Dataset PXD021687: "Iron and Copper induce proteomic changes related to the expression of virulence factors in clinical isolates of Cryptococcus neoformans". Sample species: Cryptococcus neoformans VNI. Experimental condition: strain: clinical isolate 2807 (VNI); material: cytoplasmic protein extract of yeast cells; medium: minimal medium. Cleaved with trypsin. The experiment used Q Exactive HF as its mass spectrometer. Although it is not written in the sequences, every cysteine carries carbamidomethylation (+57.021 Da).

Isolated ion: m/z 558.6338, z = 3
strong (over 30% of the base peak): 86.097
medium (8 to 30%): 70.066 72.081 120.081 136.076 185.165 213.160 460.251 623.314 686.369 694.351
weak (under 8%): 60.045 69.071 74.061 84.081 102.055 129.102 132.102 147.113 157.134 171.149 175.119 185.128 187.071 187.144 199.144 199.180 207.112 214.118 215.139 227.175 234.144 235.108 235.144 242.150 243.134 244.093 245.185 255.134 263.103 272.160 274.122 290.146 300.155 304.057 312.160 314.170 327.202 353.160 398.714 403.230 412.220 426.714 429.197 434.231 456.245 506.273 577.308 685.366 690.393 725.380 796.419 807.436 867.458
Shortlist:
1) IVNEPTAAAIAYGLDR | near certain
Modified residues: none | Elemental formula: C74H120N20O24 | Mass error: +0.7 ppm | Share of listed intensity explained: 70% | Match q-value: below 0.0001 | Taxon: Cryptococcus neoformans | Order not shown by the fragments: I1-V2, P5-A7
Fragment ions: immonium L/I 86.097 | y4 460.251 | y5 623.314 | immonium V 72.081 | y6 694.351 | immonium Y 136.076 | a2 185.165 | b2 213.160 | immonium P 70.066 | y1 175.119 | int AI-CO 157.134 | int AI 185.128 | int AY 235.108 | int AY-CO 207.112 | y3 403.230 | int NE 244.093 | b7 725.380 | b9 867.458 | y7 807.436 | b8 796.419 | b3 327.202 | immonium E 102.055 | immonium T 74.061 | y5^2+ 312.160 | int PTAAA 412.220 | y2 290.146 | int VN 214.118 | b4 456.245